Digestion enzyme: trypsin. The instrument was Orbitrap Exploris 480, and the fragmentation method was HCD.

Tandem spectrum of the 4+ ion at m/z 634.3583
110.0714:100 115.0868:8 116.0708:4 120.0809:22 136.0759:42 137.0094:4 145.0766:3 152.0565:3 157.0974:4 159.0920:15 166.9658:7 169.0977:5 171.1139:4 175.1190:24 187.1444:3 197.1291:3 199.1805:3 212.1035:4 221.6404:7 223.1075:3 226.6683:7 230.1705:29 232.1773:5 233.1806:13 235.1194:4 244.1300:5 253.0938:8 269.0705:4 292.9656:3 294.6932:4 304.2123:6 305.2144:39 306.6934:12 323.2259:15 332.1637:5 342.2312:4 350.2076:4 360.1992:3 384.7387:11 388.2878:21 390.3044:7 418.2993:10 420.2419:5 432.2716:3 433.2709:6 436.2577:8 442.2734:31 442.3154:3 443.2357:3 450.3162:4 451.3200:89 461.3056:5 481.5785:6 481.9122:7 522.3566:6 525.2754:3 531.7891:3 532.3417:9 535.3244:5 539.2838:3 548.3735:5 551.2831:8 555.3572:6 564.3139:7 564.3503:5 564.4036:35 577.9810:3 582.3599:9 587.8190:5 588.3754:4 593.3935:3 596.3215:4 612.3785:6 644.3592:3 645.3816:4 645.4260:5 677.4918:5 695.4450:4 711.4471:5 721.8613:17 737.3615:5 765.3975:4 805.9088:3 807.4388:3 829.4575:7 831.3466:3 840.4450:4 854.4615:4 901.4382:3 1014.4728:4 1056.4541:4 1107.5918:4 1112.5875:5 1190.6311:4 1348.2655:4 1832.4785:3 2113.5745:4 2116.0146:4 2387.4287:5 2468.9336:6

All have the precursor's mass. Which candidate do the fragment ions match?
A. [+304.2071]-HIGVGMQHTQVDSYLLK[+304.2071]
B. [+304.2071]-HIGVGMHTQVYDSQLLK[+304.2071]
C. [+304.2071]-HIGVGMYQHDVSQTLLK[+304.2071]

Selected: C, [+304.2071]-HIGVGMYQHDVSQTLLK[+304.2071]. Matched b and y ions stand at 10 for A, 10 for B and 15 for C.

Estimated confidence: firm, 99%
Peak annotations: {"imm H": 110.07, "y1": 451.32, "imm Y": 136.08, "cleaved tag": 305.21, "y2": 564.40, "b1": 442.27, "b10 2+": 721.86, "b3 2+": 306.69, "b5 2+": 384.74, "internal HD": 253.09, "b1 2+": 221.64, "b10 3+ isotope": 481.91, "b10 3+": 481.58, "b2": 555.36, "b3": 612.38, "b4": 711.45, "y3": 677.49, "b8": 1190.63, "internal GV": 157.10, "internal IG": 171.11, "b7 2+": 531.79, "b9 3+": 443.24, "b12-H2O 2+": 805.91}